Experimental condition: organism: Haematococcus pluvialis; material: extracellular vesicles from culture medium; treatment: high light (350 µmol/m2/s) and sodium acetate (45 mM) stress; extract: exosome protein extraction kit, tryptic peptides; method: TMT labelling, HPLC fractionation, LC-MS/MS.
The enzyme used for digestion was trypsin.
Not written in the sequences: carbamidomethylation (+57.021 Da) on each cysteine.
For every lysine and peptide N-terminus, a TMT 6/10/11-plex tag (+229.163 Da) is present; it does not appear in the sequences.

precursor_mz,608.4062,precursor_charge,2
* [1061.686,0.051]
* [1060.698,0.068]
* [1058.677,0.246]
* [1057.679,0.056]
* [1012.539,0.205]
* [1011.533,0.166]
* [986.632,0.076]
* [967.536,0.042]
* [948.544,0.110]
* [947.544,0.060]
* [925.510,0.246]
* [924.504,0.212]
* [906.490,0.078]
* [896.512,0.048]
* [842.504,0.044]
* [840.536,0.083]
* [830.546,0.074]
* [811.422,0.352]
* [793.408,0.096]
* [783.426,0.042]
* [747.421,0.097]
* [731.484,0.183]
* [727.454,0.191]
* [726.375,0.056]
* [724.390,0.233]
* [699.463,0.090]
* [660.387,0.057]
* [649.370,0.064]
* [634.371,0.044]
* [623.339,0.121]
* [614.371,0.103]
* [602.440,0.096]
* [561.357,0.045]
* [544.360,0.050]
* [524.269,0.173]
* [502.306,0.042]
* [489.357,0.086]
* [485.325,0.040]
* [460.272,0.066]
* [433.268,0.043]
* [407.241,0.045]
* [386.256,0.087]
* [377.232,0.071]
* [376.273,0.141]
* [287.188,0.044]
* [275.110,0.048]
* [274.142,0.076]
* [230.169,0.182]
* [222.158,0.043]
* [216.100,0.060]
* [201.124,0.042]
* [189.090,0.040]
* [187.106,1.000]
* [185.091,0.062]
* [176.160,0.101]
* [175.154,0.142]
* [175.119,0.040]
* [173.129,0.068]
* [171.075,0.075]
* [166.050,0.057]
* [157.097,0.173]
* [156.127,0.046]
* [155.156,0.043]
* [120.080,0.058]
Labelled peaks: 230.169 (whole tag), 287.188 (b1+), 376.273 (y1+), 386.256 (b2+), 485.325 (b3+), 489.357 (y2+), 602.440 (y3+), 614.371 (b4+), 727.454 (b5+), 731.484 (y4+), 830.546 (y5+), 840.536 (b6+)
Call: GVVELLK
Probability correct: 99%
Lower-ranked matches: none found
Calculated monoisotopic mass: 1214.8004 Da
Error: -2.1 ppm
Matched intensity: 19%
Bond coverage: 6 of 6
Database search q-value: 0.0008
Observed mass: 1214.798 Da
Residues the ladder does not order: none